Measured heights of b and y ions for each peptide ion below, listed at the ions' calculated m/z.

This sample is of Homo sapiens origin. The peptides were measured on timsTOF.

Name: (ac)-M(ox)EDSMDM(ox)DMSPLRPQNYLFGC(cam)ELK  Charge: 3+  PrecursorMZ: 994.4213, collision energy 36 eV
(434.123; 244) b3
(521.155; 186) b4
(606.292; 488) y5
(652.195; 471) b5
(684.834; 698) y11 2+
(753.360; 267) y6
(762.885; 1000) y12 2+
(767.222; 366) b6
(807.301; 552) b13 2+
(866.444; 506) y7
(867.953; 203) y14 2+
(911.469; 610) y15 2+
(914.258; 267) b7
(1029.285; 291) b8
(1034.503; 477) y17 2+
(1114.952; 471) b18 2+
(1143.550; 366) y9
(1160.325; 244) b9
(1165.534; 279) y19 2+
(1231.055; 285) y20 2+
(1247.357; 366) b10
(1274.571; 837) y21 2+
(1332.084; 378) y22 2+
(1368.662; 198) y11
(1396.605; 390) y23 2+

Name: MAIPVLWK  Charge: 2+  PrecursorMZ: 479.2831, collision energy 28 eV
(316.169; 167) b3
(333.192; 127) y2
(446.276; 191) y3
(545.345; 137) y4
(642.397; 1000) y5
(755.481; 488) y6
(826.519; 236) y7

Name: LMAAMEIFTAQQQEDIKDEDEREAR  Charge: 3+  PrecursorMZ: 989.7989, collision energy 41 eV
(245.132; 594) b2
(316.169; 680) b3
(387.206; 486) b4
(452.710; 783) y7 2+
(518.247; 366) b5
(647.289; 491) b6
(660.342; 583) y5
(760.373; 200) b7
(816.877; 691) y13 2+
(907.442; 428) b8
(944.935; 691) y15 2+
(980.454; 251) y16 2+
(1008.489; 469) b9
(1030.978; 594) y17 2+
(1079.526; 354) b10
(1104.512; 1000) y18 2+
(1147.534; 297) y9
(1161.054; 137) y19 2+
(1225.575; 897) y20 2+
(1291.095; 366) y21 2+
(1326.614; 229) y22 2+
(1361.620; 211) b23 2+
(1362.132; 554) y23 2+
(1427.653; 514) y24 2+

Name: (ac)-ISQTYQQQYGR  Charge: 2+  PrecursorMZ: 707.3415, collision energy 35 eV
(232.140; 1000) y2
(395.204; 758) y3
(472.240; 568) b4
(523.262; 659) y4
(635.304; 470) b5
(651.321; 538) y5
(763.362; 492) b6
(779.379; 265) y6
(942.443; 765) y7
(1043.490; 583) y8
(1171.549; 250) y9

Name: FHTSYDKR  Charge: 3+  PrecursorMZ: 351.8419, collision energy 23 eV
(285.135; 1000) b2
(291.156; 468) y4 2+
(303.214; 375) y2
(385.196; 145) y6 2+
(418.241; 298) y3
(453.725; 613) y7 2+
(581.304; 362) y4
(668.336; 413) y5
(769.384; 179) y6

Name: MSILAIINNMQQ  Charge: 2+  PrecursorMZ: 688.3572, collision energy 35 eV
(219.080; 796) b2
(275.135; 433) y2
(332.164; 497) b3
(406.175; 1000) y3
(445.248; 401) b4
(516.285; 892) b5
(520.218; 255) y4
(629.369; 344) b6
(634.261; 516) y5
(742.453; 490) b7
(747.345; 809) y6
(856.496; 478) b8
(860.429; 376) y7
(931.467; 223) y8
(970.539; 535) b9
(1101.579; 554) b10

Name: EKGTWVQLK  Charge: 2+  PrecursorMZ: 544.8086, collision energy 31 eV
(258.145; 29) b2
(260.197; 212) y2
(315.166; 134) b3
(388.255; 167) y3
(416.214; 53) b4
(487.324; 403) y4
(602.293; 29) b5
(673.403; 274) y5
(701.362; 51) b6
(774.451; 79) y6
(829.420; 34) b7
(831.472; 1000) y7
(942.504; 46) b8
(959.567; 38) y8

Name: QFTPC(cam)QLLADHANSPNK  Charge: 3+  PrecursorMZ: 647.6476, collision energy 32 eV
(276.134; 177) b2
(358.208; 155) y3
(377.182; 224) b3
(384.193; 68) y7 2+
(445.241; 222) y4
(477.225; 359) y9 2+
(533.767; 1000) y10 2+
(590.309; 449) y11 2+
(630.321; 85) y6
(654.339; 218) y12 2+
(734.354; 250) y13 2+
(767.379; 129) y7
(782.880; 396) y14 2+
(833.404; 233) y15 2+
(882.406; 144) y8
(906.939; 159) y16 2+
(953.444; 105) y9
(1066.528; 105) y10
(1179.612; 96) y11
(1307.670; 109) y12
(1564.754; 87) y14
(1583.727; 85) b14

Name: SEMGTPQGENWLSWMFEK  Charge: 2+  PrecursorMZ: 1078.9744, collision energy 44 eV
(348.122; 1000) b3
(405.144; 596) b4
(423.224; 385) y3
(506.192; 844) b5
(554.264; 615) y4
(731.303; 303) b7
(740.344; 404) y5
(827.376; 587) y6
(917.367; 413) b9
(940.460; 477) y7
(1126.539; 615) y8
(1217.489; 550) b11
(1369.625; 266) y10
(1426.646; 330) y11
(1651.757; 670) y13

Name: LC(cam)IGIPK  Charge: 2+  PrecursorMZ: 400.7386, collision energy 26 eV
(244.166; 686) y2
(274.122; 588) b2
(357.250; 1000) y3
(414.271; 745) y4
(444.228; 379) b4
(527.355; 516) y5
(687.386; 935) y6

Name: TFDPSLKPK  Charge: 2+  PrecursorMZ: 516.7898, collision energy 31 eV
(244.166; 400) y2
(249.123; 218) b2
(364.150; 641) b3
(372.261; 332) y3
(548.235; 609) b5
(572.377; 509) y5
(661.319; 555) b6
(669.429; 764) y6
(784.456; 1000) y7
(789.414; 314) b7
(931.525; 182) y8